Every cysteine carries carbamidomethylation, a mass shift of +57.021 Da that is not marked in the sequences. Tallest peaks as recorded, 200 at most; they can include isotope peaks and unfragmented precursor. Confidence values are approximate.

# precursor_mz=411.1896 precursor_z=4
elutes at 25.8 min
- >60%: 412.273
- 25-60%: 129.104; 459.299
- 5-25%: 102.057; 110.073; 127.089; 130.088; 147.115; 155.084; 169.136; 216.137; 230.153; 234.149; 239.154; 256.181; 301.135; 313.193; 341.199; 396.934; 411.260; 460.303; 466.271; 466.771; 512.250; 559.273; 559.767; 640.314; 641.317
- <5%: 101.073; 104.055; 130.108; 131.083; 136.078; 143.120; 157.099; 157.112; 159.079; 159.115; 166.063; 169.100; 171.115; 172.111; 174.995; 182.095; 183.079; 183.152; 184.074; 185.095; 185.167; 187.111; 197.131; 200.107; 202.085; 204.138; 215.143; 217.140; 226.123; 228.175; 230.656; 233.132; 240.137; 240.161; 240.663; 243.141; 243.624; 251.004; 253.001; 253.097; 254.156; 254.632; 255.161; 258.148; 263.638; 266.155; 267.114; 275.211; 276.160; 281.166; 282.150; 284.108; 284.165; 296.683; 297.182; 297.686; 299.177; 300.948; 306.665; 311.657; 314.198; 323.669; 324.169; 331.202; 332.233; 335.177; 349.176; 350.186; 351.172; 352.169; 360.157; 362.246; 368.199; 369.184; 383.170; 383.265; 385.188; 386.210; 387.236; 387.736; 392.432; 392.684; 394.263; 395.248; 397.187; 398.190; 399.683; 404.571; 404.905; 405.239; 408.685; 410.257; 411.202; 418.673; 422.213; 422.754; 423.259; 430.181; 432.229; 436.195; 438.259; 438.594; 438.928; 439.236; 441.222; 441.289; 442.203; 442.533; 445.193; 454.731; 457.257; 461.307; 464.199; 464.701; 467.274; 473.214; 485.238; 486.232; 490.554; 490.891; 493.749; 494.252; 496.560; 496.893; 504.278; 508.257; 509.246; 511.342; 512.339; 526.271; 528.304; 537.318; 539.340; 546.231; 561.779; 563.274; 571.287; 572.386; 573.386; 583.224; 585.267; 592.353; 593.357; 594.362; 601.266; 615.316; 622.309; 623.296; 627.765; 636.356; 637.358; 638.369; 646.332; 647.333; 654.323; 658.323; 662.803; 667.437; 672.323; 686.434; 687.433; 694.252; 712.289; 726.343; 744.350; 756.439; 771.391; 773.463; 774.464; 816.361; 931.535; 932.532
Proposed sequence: GPYHELESQDHDSK [confident]
Modified residues: none; Precursor error: +13.8 ppm; Intensity explained: 21%; Bonds covered: 10 of 13; Measured neutral mass: 1640.729 Da
Fragment assignments: 101.073 (imm. Q), 102.057 (imm. E), 110.073 (imm. H), 127.089 (a2), 129.104 (y1-H2O), 130.088 (y1-NH3), 130.108 (y1-H2O iso1), 136.078 (imm. Y), 147.115 (y1), 155.084 (b2), 216.137 (y2-H2O), 234.149 (y2), 243.624 (y4^2), 301.135 (y5^2), 349.176 (y3), 396.934 (y13^4), 397.187 (y13^4 iso1), 399.683 (y7-H2O^2), 408.685 (y7^2), 442.203 (y11^3), 442.533 (y11^3 iso1), 464.199 (y8-H2O^2), 464.701 (y8-H2O^2 iso1), 473.214 (y8^2), 486.232 (y4), 496.560 (y12^3), 496.893 (y12^3 iso1), 585.267 (y10-H2O^2), 601.266 (y5), 662.803 (y11^2), 712.289 (y6-NH3), 816.361 (y7)
Likely also present: GVRPPEPYKGK [z=3] - 157.099 (b2), 204.138 (y2), 332.233 (y3), 410.257 (b4), 592.353 (y5), 636.356 (b6)

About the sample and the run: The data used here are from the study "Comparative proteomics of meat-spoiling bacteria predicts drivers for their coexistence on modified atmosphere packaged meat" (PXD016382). Experimental condition: material: bacterial cells; medium: meat simulation medium; time: exponential growth phase. enzyme=trypsin. Fragmentation by HCD; spectra measured on Q Exactive HF-X.